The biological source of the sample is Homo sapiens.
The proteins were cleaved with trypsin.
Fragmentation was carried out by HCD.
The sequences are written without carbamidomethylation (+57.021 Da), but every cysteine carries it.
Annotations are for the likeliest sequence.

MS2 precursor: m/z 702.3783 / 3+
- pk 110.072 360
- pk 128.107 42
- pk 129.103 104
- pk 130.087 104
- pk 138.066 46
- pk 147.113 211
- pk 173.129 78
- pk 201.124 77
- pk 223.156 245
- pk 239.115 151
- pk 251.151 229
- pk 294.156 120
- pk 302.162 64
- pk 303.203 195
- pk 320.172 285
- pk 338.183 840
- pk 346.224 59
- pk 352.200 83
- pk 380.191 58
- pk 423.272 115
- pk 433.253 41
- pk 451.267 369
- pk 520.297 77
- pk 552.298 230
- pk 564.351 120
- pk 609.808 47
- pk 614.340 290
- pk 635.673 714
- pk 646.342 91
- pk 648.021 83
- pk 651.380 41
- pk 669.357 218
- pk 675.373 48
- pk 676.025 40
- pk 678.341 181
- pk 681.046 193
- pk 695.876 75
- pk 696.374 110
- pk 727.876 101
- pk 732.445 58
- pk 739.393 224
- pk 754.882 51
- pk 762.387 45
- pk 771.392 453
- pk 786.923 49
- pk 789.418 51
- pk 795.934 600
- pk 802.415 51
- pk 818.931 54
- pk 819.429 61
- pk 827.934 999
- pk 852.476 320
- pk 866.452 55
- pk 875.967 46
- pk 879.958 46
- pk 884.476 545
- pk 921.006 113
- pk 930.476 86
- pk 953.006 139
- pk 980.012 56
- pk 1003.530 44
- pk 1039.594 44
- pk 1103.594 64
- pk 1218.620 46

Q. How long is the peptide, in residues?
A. 19 amino acid residues.

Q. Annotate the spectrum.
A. 147.11 is y1 +K; 303.20 is y3 +GV; 789.42 is y7; 1103.59 is y10 +SAR; 552.30 is y10²⁺; 1218.62 is y11 +D; 609.81 is y11²⁺; 678.34 is y12²⁺ +H; 727.88 is y13²⁺ +V; 771.39 is y14²⁺ +S; 827.93 is y15²⁺ +L; 884.48 is y16²⁺ +I; 953.01 is y17²⁺ +H; 635.67 is y17³⁺; 1003.53 is y18²⁺ +T; 669.36 is y18³⁺; 201.12 is b2 +VT; 338.18 is b3 +H; 451.27 is b4 +I; 564.35 is b5 +L; 651.38 is b6 +S; 930.48 is b17²⁺; 980.01 is b18²⁺ +V; 129.10 is y1-H2O; 130.09 is y1-NH3; 1039.59 is y10-CH4SO; 520.30 is y10-CH4SO²⁺; 646.34 is y12-CH4SO²⁺; 695.88 is y13-CH4SO²⁺; 739.39 is y14-CH4SO²⁺; 762.39 is y14-H2O²⁺; 795.93 is y15-CH4SO²⁺; 818.93 is y15-H2O²⁺; 852.48 is y16-CH4SO²⁺; 875.97 is y16-NH3²⁺; 921.01 is y17-CH4SO²⁺; 320.17 is b3-H2O; 433.25 is b4-H2O; 732.45 is b7-H2O; 173.13 is a2; 423.27 is a4; 681.05 is precursor-CH4SO³⁺; 696.37 is precursor-H2O³⁺; 223.16 is internal HI-CO; 239.12 is internal TH; 251.15 is internal HI; 352.20 is internal THI; 110.07 is imm H; 819.43 is y15-H2O²⁺ M+1

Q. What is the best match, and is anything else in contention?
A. VTHILSVHDSARPM(+15.99)LEGVK - confident